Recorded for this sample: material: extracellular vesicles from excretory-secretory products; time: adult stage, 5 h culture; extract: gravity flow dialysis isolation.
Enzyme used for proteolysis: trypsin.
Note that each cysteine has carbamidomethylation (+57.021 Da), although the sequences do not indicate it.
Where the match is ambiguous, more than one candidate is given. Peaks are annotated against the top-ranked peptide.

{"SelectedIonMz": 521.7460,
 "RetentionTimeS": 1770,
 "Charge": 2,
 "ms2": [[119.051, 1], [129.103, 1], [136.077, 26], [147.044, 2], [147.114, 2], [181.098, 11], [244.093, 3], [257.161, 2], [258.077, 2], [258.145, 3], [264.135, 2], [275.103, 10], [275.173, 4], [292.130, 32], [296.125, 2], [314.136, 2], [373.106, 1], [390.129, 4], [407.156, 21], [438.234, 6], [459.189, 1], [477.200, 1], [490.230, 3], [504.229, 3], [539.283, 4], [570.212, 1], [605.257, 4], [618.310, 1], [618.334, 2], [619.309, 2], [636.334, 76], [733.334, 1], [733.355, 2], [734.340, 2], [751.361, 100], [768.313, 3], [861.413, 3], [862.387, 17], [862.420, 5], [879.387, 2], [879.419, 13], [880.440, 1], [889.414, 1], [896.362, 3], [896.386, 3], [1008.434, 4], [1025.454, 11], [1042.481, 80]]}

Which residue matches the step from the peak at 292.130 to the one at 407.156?
The distance between the peaks is 115.026, which fits the residue mass of aspartate (D), 115.027.

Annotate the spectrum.
147.114 is y1; 275.173 is y2; 438.234 is y3; 539.283 is y4; 636.334 is y5; 751.361 is y6; 879.419 is y7; 292.130 is b2; 407.156 is b3; 605.257 is b5; 768.313 is b6; 896.386 is b7; 129.103 is y1-H2O; 257.161 is y2-H2O; 258.145 is y2-NH3; 619.309 is y5-NH3; 733.355 is y6-H2O; 734.340 is y6-NH3; 861.413 is y7-H2O; 862.387 is y7-NH3; 275.103 is b2-NH3; 390.129 is b3-NH3; 264.135 is a2; 1042.481 is p; 244.093 is internal QD; 296.125 is internal DPT-H2O; 314.136 is internal DPT; 477.200 is internal DPTY; 490.230 is internal PTYQ; 136.077 is imm(Y)

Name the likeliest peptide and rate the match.
  YQDPTYQK, 99%

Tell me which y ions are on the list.
y1, y2, y3, y4, y5, y6 and y7.

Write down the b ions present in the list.
b2, b3, b5, b6 and b7.

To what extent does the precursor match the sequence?
Theory gives m/z 521.7456; the error is then +0.7 ppm.

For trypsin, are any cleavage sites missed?
No site was missed.